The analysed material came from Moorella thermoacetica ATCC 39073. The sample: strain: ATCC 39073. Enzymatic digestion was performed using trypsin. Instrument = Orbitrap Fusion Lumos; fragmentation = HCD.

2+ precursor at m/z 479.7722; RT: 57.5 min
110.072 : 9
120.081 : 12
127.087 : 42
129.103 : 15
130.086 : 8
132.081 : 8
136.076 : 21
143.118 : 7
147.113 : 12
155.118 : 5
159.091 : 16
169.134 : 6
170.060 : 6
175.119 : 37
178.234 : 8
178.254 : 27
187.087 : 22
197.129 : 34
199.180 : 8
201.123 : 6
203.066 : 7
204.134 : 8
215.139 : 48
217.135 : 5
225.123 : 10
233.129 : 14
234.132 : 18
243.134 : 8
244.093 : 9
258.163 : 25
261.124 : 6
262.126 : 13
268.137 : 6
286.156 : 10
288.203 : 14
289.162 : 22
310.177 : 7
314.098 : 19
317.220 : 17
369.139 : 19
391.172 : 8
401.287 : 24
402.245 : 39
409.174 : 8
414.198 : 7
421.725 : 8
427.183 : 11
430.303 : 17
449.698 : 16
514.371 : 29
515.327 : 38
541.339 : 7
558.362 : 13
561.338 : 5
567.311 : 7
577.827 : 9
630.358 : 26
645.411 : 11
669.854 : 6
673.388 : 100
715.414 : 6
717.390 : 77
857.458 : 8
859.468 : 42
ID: VWDQLGLK
Posterior probability: 99%
Modifications: none | Calculated monoisotopic mass: 957.5284 Da | Backbone bonds with an ion: 6 of 7 | Stretches of unproven order: G6-L7
Fragment matches:
m/z 147.113: y1
m/z 317.220: y3
m/z 430.303: y4
m/z 558.362: y5
m/z 673.388: y6
m/z 859.468: y7
m/z 286.156: b2
m/z 129.103: y1-H2O
m/z 130.086: y1-NH3
m/z 541.339: y5-NH3
m/z 421.725: y7-NH3++
m/z 258.163: a2
m/z 414.198: internal DQLG
m/z 159.091: immonium W